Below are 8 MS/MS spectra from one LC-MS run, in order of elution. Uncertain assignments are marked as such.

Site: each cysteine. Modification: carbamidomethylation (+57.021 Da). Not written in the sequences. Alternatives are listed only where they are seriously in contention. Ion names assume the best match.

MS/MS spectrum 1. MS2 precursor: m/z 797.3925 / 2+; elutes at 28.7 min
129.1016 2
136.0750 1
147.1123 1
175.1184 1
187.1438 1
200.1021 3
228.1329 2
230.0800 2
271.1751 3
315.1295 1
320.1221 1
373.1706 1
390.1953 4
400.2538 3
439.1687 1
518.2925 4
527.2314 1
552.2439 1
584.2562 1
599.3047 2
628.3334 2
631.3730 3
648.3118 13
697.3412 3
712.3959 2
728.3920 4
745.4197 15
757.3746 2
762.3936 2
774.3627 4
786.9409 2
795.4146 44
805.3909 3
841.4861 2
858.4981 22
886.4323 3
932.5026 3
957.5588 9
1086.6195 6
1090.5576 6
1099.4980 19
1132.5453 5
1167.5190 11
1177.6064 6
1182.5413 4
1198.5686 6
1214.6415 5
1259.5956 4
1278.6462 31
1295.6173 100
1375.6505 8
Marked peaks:
- 129.1016: y1-H2O
- 147.1123: y1
- 200.1021: b3
- 228.1329: int(AGV)
- 400.2538: y4-H2O
- 648.3118: y11^2+
- 697.3412: y6
- 1099.4980: y9
- 1198.5686: y10
- 1295.6173: y11
Proposed peptide: AAGVPVTWDEQTIGK, carrying a sodium ion in place of a proton (+21.982 Da) at an undetermined site (0.40)

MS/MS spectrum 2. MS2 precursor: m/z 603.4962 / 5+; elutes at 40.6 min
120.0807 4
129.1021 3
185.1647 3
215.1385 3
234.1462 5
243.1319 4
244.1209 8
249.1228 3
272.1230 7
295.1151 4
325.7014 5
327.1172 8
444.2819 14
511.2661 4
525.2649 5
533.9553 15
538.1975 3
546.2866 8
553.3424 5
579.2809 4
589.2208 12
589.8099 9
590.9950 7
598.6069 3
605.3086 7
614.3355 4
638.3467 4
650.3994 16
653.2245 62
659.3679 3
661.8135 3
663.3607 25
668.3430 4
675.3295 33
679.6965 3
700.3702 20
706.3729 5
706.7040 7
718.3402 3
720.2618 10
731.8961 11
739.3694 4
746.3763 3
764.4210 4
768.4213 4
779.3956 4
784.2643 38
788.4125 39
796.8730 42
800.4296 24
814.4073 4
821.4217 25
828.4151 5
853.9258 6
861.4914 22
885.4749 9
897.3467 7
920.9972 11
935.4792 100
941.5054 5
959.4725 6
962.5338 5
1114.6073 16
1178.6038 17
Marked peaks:
- 120.0807: F immonium
- 129.1021: y1-H2O
- 234.1462: y2
- 327.1172: b5^2+
- 444.2819: y4
- 533.9553: y14^3+
- 538.1975: b4
- 589.8099: y10^2+
- 614.3355: y17^3+
- 653.2245: b5
- 663.3607: y18^3+
- 706.3729: y19^3+
- 706.7040: y19^3+ isotope
- 731.8961: y13^2+
- 784.2643: b6
- 800.4296: y14^2+
- 885.4749: y16^2+
- 897.3467: b7
- 920.9972: y17^2+
- 1114.6073: y10-CH4SO
- 1178.6038: y10
Proposed peptide: KDM[Dioxidation]MDMLEFAGLHGVKPM[Oxidation]IETFPLSK (0.25); or KDMM[Dioxidation]DMLEFAGLHGVKPM[Oxidation]IETFPLSK (0.15)
The site of the modification is ambiguous.

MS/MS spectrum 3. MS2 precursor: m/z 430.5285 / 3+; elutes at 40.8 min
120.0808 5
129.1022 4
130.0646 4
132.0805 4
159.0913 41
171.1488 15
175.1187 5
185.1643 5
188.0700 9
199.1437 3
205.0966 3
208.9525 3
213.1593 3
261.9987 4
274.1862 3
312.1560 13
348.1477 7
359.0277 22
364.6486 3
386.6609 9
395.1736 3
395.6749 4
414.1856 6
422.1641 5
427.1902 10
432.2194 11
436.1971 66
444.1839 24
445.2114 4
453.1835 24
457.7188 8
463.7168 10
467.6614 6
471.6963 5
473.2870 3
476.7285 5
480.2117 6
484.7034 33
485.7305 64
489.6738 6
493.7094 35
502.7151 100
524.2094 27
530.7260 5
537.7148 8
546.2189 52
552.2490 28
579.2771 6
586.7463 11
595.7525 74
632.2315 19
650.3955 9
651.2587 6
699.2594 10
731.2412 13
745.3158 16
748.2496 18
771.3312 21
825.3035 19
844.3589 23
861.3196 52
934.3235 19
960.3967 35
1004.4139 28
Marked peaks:
- 120.0808: F immonium
- 159.0913: W immonium
- 171.1488: a2
- 199.1437: b2
- 205.0966: y1
- 476.7285: b8-H2O^2+
- 485.7305: b8^2+
- 489.6738: y7^2+
- 537.7148: y8-NH3^2+
- 546.2189: y8^2+
- 586.7463: y9-H2O^2+
- 595.7525: y9^2+
- 731.2412: y5-NH3
- 748.2496: y5
Proposed peptide: VVLTEDFKDW with a calcium ion in place of two protons (+37.947 Da); the site is not settled (0.90)

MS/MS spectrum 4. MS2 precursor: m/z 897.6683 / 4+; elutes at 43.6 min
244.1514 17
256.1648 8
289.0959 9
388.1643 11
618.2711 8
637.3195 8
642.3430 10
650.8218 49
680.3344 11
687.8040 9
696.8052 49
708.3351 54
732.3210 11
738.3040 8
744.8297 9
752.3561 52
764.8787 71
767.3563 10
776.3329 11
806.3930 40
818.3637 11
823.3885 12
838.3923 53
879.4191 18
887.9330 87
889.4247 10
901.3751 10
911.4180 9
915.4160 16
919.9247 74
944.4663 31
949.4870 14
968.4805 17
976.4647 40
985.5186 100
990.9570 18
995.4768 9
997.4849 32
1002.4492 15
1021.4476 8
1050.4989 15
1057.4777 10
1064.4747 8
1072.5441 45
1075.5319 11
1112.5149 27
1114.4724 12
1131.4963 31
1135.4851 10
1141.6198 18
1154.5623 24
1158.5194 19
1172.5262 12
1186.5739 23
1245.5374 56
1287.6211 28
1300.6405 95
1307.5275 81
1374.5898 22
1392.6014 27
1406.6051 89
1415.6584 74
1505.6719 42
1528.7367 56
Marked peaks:
- 650.8218: y12^2+
- 680.3344: b7
- 708.3351: y13^2+
- 764.8787: y14^2+
- 767.3563: b8
- 806.3930: y15-CH4SO^2+
- 838.3923: y15^2+
- 911.4180: y16-NH3^2+
- 919.9247: y16^2+
- 944.4663: y17-CH4SO^2+
- 968.4805: y8-NH3
- 976.4647: y17^2+
- 985.5186: y8
- 995.4768: b10
- 1072.5441: y9
- 1158.5194: b11
- 1186.5739: y10
- 1300.6405: y12
- 1374.5898: b13
- 1415.6584: y13
- 1528.7367: y14
Proposed peptide: TAAPPNQSLDYSENFLYM[Oxidation]LDGGNSPNYRPNPK as its M+1 isotope (0.90)

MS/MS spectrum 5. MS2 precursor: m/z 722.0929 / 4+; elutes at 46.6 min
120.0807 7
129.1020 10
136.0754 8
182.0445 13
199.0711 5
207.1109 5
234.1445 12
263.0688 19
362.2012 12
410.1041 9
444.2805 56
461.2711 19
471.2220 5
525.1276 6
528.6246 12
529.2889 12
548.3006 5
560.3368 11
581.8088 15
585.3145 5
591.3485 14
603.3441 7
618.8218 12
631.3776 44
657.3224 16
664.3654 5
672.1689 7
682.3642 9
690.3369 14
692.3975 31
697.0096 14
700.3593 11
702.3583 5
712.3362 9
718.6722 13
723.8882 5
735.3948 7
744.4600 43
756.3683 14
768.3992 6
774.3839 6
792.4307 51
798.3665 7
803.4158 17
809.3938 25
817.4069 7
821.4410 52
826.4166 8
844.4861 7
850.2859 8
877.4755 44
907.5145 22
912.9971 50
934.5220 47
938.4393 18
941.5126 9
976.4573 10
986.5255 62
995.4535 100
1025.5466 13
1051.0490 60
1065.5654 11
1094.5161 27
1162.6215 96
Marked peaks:
- 120.0807: F immonium
- 129.1020: y1-H2O
- 234.1445: y2
- 263.0688: int(DM[Oxidation])
- 410.1041: b3
- 444.2805: y4
- 525.1276: b4
- 528.6246: y14^3+
- 581.8088: y10^2+
- 591.3485: y5
- 672.1689: b5
- 692.3975: y6
- 792.4307: y14^2+
- 803.4158: y7-H2O
- 821.4410: y7
- 877.4755: y16^2+
- 912.9971: y17^2+
- 934.5220: y8
- 986.5255: y18^2+
- 1051.0490: y19^2+
- 1065.5654: y9
- 1162.6215: y10
Proposed peptide: DMM[Dioxidation]DM[Oxidation]LEFAGLHGVKPMIETFPLSK (0.60); or DM[Dioxidation]MDM[Oxidation]LEFAGLHGVKPMIETFPLSK (0.25)
The site of the modification is ambiguous.

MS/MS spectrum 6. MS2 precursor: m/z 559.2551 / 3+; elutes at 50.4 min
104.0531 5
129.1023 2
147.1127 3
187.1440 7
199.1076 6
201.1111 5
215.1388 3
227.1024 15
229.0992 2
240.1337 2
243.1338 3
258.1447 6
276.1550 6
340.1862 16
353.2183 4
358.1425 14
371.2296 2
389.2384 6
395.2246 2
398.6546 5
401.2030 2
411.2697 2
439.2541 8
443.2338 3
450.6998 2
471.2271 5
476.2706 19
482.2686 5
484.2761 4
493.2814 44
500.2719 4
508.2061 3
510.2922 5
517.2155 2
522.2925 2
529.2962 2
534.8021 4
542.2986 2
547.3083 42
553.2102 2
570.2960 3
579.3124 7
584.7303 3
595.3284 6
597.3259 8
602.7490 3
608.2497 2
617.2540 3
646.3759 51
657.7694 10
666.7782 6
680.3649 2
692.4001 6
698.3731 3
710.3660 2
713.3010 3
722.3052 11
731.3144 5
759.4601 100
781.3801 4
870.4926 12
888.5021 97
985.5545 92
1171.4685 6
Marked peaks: none
Proposed peptide: none found

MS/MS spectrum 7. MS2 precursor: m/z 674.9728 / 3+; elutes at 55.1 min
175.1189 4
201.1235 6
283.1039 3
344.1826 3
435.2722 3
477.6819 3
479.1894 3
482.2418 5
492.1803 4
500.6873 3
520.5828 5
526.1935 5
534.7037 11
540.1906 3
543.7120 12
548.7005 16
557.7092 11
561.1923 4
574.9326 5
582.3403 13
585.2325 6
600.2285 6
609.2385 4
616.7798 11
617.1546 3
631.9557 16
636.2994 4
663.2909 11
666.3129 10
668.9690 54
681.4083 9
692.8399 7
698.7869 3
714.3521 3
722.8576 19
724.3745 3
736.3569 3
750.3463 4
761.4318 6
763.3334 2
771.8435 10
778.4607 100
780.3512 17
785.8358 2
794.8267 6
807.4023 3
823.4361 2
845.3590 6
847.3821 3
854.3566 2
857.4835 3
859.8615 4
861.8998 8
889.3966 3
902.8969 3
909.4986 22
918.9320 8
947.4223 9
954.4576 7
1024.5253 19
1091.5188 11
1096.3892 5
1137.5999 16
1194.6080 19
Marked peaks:
- 175.1189: y1
- 283.1039: b3-H2O
- 435.2722: y3
- 582.3403: y4
- 617.1546: b5
- 631.9557: y16^3+
- 668.9690: parent-H2O^3+
- 681.4083: y5
- 761.4318: y6-NH3
- 778.4607: y6
- 861.8998: y14^2+
- 909.4986: y7
- 918.9320: y15^2+
- 947.4223: y16^2+
- 1096.3892: b10-H2O
- 1137.5999: y9
- 1194.6080: y10
Proposed peptide: EGNYDLVGNNMPVFFIR plus a calcium ion in place of two protons (+37.947 Da), site not determined (0.90)

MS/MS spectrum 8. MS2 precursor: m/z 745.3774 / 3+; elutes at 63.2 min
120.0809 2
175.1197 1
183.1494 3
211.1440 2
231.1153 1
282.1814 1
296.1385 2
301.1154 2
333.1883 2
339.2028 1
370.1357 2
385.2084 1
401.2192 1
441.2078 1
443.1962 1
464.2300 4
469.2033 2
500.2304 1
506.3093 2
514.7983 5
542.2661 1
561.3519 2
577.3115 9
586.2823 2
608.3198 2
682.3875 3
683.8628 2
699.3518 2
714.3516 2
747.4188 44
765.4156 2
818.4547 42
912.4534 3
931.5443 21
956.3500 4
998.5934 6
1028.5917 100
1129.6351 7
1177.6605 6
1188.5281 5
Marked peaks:
- 175.1197: y1
- 183.1494: int(PL-CO)
- 211.1440: int(PL)
- 282.1814: int(PLA)
- 301.1154: b3
- 333.1883: y3
- 339.2028: int(PLAG)
- 370.1357: b4-H2O
- 401.2192: y8-NH3^2+
- 464.2300: y4
- 469.2033: b5-H2O
- 514.7983: y10^2+
- 577.3115: y5
- 747.4188: y7
- 818.4547: y8
- 931.5443: y9
- 1028.5917: y10
- 1129.6351: y11
- 1188.5281: b12-H2O
Proposed peptide: N[Deamidated]GQSVDTTMGLTPLAGLIMGTR (0.85)

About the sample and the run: The sample analysed here came from Polytomella sp. SAG 198.80. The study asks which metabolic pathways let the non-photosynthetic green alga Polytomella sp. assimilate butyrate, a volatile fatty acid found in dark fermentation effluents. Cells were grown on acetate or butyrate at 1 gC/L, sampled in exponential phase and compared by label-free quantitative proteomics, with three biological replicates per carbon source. The sample: strain: SAG 198.80; material: cells; medium: HBP medium with butyrate (1 gC/L); time: exponential growth phase. The protein sample was treated with trypsin for digestion. The mass spectrometer used for acquisition was Q Exactive HF.